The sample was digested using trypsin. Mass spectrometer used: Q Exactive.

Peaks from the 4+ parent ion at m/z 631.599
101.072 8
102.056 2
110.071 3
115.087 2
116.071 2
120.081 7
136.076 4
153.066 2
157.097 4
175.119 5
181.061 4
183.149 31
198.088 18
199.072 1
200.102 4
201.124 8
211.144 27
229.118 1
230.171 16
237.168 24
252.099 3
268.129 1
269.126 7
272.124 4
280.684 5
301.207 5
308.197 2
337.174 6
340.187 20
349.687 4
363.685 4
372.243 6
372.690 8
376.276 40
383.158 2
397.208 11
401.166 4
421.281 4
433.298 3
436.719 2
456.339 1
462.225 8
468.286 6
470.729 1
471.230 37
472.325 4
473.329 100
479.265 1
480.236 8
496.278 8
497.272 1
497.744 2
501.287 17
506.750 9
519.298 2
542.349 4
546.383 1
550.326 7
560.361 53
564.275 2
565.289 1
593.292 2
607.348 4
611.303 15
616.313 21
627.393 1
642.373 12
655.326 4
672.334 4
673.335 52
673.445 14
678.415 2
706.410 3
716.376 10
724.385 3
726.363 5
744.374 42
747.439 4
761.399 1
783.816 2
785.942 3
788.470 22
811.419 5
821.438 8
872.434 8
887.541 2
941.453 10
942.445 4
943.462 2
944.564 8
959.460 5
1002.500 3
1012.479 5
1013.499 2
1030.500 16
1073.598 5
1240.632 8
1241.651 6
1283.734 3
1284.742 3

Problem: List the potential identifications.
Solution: [+229.1629]-AAEN[+0.9840]GAQSAPLPLEGVDISPK[+229.1629]
P(correct): 99%

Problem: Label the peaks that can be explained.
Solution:
101.072 imm Q
102.056 imm E
157.097 int GV
183.149 int PL-28
200.102 int AQ
201.124 int IS
211.144 int PL
229.118 int DI
230.171 intact tag
237.168 y2^2+
272.124 int GVD
280.684 y3^2+
301.207 b1
308.197 int PLP
340.187 int PLE
372.243 b2
376.276 y1
397.208 int PLEG
401.166 int EGVD
421.281 int PLPL
473.329 y2
496.278 int PLEGV
501.287 b3
542.349 y3-18
550.326 int PLPLE
560.361 y3
607.348 int PLPLEG
611.303 int PLEGVD
616.313 b4
642.373 y10^2+
655.326 b5-18
673.335 b5
673.445 y4
716.376 a6
726.363 b6-18
744.374 b6
747.439 y12^2+
788.470 y5
872.434 b7
887.541 y6
941.453 b8-18
942.445 b8-17
944.564 y7
959.460 b8
1002.500 a9
1030.500 b9
1073.598 y8
1240.632 b11
1283.734 y10
1284.742 y10 isotope

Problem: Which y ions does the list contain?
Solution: y1, y2, y3, y4, y5, y6, y7, y8, y10 and y12.